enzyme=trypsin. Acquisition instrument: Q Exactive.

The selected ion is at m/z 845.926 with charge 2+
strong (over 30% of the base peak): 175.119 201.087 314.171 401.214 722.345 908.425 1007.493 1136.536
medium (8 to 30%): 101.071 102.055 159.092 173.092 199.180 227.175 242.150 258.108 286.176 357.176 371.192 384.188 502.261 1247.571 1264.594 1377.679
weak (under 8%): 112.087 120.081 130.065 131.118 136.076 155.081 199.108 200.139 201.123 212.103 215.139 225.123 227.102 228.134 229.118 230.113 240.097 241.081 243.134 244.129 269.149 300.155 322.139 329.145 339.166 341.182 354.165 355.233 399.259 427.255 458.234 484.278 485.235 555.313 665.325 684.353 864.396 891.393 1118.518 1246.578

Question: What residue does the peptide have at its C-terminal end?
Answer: That is arginine (R).

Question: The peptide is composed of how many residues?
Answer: Length: 14 residues.

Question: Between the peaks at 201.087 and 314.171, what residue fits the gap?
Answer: The interval measures 113.084 and matches leucine or isoleucine (L/I), residue mass 113.084.

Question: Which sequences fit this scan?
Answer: AEILQEVWGYTPER
ID confidence: confident

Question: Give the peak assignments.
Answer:
ion	m/z
imm. Q	101.071
imm. E	102.055
imm. R-NH3	112.087
imm. Y	136.076
imm. W	159.092
a2	173.092
y1	175.119
int TP	199.108
int IL-CO	199.180
b2	201.087
int EV-CO	201.123
int EI-CO	215.139
int EI-H2O	225.123
int PE	227.102
int IL	227.175
int EV	229.118
int QE-CO	230.113
int QE-H2O	240.097
int LQ	242.150
int EI	243.134
int QE	258.108
a3	286.176
b3	314.171
int GYT	322.139
int QEV-H2O	339.166
int ILQ	355.233
int QEV	357.176
int LQE	371.192
y3-NH3	384.188
a4	399.259
y3	401.214
b4	427.255
int EILQ	484.278
y4-NH3	485.235
y4	502.261
b5	555.313
y5	665.325
b6	684.353
y6	722.345
y7-NH3	891.393
y7	908.425
y8	1007.493
y9-H2O	1118.518
y9	1136.536
y10-H2O	1246.578
y10-NH3	1247.571
y10	1264.594
y11	1377.679